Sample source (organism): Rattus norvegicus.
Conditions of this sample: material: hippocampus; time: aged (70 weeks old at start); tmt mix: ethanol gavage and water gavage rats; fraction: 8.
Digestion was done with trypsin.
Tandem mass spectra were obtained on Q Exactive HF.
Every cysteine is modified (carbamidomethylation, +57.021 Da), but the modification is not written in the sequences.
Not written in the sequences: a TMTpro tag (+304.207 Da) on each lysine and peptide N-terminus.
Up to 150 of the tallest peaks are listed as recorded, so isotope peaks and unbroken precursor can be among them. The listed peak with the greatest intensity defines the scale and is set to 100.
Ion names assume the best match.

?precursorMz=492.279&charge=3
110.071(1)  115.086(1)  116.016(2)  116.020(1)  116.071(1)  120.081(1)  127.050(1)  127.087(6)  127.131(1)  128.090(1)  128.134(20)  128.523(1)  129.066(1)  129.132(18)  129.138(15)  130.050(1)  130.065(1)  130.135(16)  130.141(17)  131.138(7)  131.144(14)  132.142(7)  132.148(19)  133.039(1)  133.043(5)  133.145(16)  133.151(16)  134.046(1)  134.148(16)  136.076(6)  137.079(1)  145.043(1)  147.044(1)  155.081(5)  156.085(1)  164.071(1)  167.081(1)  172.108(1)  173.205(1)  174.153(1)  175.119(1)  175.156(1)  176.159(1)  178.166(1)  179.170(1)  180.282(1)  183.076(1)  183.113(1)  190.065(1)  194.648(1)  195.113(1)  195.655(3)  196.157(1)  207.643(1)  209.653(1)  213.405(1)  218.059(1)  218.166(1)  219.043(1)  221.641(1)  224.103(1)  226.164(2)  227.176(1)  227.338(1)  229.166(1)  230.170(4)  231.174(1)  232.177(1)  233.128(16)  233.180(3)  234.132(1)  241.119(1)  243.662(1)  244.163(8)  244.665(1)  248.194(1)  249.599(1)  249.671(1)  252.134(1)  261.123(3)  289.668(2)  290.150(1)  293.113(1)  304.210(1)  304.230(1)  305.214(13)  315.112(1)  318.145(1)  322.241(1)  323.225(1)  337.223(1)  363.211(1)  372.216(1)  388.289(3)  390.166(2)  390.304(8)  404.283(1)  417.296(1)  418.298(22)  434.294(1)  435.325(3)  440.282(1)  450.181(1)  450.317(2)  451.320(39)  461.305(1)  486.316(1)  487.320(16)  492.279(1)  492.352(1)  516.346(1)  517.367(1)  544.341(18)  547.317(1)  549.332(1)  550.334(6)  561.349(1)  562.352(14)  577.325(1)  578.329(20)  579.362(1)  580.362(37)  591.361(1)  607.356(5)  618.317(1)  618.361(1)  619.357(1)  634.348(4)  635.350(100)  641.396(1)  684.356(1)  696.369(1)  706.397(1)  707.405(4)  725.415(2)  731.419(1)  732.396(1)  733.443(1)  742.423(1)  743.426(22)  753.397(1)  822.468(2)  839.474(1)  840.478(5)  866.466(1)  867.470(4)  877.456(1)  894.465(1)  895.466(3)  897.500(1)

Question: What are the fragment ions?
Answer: 451.320 -> y(1); 226.164 -> y(1)^2+; 580.362 -> y(2); 743.426 -> y(3); 372.216 -> y(3)^2+; 840.478 -> y(4); 897.500 -> y(5); 418.298 -> b(1); 578.329 -> b(2); 635.350 -> b(3); 732.396 -> b(4); 895.466 -> b(5); 434.294 -> y(1)-17; 562.352 -> y(2)-18; 725.415 -> y(3)-18; 363.211 -> y(3)-18^2+; 822.468 -> y(4)-18; 877.456 -> b(5)-18; 390.304 -> a(1); 550.334 -> a(2); 607.356 -> a(3); 867.470 -> a(5); 492.279 -> precursor^3+; 127.087 -> int GP-28; 155.081 -> int GP; 190.065 -> int CG-28; 218.059 -> int CG; 233.128 -> int PY-28; 261.123 -> int PY; 293.113 -> int YE; 315.112 -> int CGP; 318.145 -> int GPY; 390.166 -> int PYE; 133.043 -> imm. C(cam); 136.076 -> imm. Y; 305.214 -> cleaved tag; 127.131 -> reporter ion; 128.134 -> reporter ion; 129.132 -> reporter ion; 129.138 -> reporter ion; 130.135 -> reporter ion; 130.141 -> reporter ion; 131.138 -> reporter ion; 131.144 -> reporter ion; 132.142 -> reporter ion; 132.148 -> reporter ion; 133.145 -> reporter ion; 133.151 -> reporter ion; 134.148 -> reporter ion; 128.090 -> int GP-28 13C; 134.046 -> imm. C(cam) 13C; 137.079 -> imm. Y 13C; 156.085 -> int GP 13C; 234.132 -> int PY-28 13C

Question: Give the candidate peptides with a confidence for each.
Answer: LCGPYEK
Conf.: near certain

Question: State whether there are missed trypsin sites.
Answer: The peptide contains none.